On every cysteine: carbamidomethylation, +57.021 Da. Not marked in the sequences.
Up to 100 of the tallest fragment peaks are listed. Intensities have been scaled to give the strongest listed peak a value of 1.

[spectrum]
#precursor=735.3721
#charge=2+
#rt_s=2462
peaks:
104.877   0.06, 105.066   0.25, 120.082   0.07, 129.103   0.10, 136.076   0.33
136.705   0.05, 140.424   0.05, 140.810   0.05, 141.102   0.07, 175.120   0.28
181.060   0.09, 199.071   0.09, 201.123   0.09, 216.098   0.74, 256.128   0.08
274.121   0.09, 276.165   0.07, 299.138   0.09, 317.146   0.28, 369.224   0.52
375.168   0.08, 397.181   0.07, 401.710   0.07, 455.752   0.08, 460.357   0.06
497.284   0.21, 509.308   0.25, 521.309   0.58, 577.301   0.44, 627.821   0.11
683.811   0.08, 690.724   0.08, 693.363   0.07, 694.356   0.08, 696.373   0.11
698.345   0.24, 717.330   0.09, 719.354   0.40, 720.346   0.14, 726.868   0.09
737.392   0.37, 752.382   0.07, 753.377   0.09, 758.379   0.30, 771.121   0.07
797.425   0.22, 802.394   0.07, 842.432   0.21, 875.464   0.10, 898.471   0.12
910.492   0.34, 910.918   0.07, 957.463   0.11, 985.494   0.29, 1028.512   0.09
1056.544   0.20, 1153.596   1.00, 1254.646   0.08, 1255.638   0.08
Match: SQTPASTTQAGAPPR
Match confidence: confident
Modifications: none; Theoretical neutral mass: 1468.7270 Da; Precursor error: +1.8 ppm; Intensity explained: 46%; Cleavages seen: 10 of 14
Matched peaks:
ion	m/z
y1	175.120
b2-NH3	199.071
b2	216.098
PAS internal	256.128
b3-H2O	299.138
b3	317.146
y3	369.224
y5	497.284
y12^2+	577.301
y13^2+	627.821
y7	696.373
y8	797.425
y9	898.471
y10	985.494
y11	1056.544
y12	1153.596
y13	1254.646

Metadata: The specimen is from Homo sapiens. The data were collected using HCD fragmentation.